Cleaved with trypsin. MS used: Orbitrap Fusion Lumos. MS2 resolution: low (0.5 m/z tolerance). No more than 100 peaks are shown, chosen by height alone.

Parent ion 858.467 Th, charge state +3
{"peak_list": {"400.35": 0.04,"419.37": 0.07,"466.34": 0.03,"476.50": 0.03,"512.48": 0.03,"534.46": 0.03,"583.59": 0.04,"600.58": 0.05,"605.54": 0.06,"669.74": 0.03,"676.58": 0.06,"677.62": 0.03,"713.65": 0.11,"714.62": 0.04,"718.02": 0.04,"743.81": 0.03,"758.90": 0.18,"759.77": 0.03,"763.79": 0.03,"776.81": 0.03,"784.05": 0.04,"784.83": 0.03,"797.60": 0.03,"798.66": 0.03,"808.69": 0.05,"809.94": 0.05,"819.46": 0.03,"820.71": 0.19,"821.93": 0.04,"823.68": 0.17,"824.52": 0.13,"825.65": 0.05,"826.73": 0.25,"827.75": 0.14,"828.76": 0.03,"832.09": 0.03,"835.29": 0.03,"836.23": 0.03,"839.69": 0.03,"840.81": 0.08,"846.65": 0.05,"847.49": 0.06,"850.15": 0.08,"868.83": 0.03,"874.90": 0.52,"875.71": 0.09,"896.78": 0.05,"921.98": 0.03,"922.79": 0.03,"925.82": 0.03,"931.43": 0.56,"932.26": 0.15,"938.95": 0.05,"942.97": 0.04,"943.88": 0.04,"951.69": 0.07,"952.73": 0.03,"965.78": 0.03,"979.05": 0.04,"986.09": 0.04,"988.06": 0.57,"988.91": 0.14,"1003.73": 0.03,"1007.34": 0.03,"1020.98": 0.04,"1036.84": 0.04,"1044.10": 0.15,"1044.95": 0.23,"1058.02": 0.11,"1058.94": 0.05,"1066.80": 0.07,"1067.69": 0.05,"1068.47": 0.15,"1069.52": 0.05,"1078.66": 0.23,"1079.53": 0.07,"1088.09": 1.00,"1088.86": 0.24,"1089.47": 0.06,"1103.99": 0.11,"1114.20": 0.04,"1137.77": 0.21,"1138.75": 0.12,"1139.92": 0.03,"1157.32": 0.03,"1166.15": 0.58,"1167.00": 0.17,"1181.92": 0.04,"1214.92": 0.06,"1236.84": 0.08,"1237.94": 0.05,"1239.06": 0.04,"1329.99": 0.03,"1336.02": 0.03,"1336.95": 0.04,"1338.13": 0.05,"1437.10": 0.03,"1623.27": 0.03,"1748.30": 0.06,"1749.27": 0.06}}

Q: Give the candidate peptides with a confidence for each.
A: DKGVSLLLPTDVVVADKFAADANSK (prob. 0.99)

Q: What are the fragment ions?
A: y4 (419.37) | y5 (534.46) | y6 (605.54) | y7 (676.58) | y8 (823.68) | y9 (951.69) | y10 (1066.80) | y11 (1137.77) | y12 (1236.84) | y13 (1336.02) | y14^2+ (718.02) | y17^2+ (874.90) | y18^2+ (931.43) | y20^2+ (1044.10) | y21^2+ (1088.09) | y22^3+ (758.90) | b4 (400.35) | b6 (600.58) | b7 (713.65) | b8 (826.73) | b13 (1338.13) | b13^2+ (669.74) | b14 (1437.10) | b16 (1623.27) | b20^2+ (1020.98) | b8-H2O (808.69) | y7 iso1 (677.62) | b7 iso1 (714.62) | b8 iso1 (827.75) | y9 iso1 (952.73) | y10 iso1 (1067.69) | y11 iso1 (1138.75) | y12 iso1 (1237.94)

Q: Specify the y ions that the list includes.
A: y4, y5, y6, y7, y8, y9, y10, y11, y12, y13, y14, y17, y18, y20, y21 and y22.

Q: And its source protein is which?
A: Phosphoglycerate kinase (SELMODRAFT_267533, D8RLH8), residues 325 to 349; number of other genes with the same peptide: 1.